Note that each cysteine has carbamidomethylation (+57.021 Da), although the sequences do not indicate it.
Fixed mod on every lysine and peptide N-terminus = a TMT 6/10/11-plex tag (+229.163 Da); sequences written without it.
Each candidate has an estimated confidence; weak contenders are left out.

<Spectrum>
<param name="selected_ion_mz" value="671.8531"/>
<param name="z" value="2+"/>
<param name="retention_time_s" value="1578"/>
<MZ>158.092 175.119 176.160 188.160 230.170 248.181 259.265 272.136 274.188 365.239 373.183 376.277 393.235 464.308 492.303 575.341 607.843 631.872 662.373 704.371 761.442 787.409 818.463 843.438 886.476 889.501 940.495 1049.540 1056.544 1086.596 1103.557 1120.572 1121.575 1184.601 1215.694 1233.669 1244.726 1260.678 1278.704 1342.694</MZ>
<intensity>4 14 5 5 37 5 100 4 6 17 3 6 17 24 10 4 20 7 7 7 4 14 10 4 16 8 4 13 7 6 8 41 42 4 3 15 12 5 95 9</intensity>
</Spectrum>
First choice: YVM(ox)SVGATNR
Est. probability: 90%
Formula: C54[13C]4H96N15[15N]O18S | Error: +0.2 ppm | Share of listed intensity explained: 33% | From protein: Cell wall-associated protease (wprA, P54423) | Residues: 602-611 | Organism: Bacillus subtilis | Order taken from the database: S4-N9
Labelled peaks:
| m/z | ion |
|---|---|
| 158.09 | y1-NH3 |
| 175.12 | y1 |
| 230.17 | cleaved tag |
| 272.14 | y2-NH3 |
| 365.24 | a1 |
| 373.18 | y3-NH3 |
| 393.24 | b1 |
| 464.31 | a2 |
| 492.30 | b2 |
| 575.34 | b3-CH4SO |
| 662.37 | b4-CH4SO |
| 704.37 | y7 |
| 761.44 | b5-CH4SO |
| 787.41 | y8-CH4SO |
| 818.46 | b6-CH4SO |
| 886.48 | y9-CH4SO |
| 889.50 | b7-CH4SO |
| 1342.69 | p |

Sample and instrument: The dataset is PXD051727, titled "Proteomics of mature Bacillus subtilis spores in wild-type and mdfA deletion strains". Species: Bacillus subtilis PY79. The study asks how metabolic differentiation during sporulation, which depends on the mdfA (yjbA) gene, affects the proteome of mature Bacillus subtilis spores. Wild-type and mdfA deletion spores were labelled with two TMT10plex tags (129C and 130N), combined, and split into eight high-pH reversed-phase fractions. The sample: strain: PY79; material: mature spores; extract: high pH reversed-phase peptide fraction; fraction: 3. Cleaved with trypsin. The peptides were measured on Orbitrap Fusion.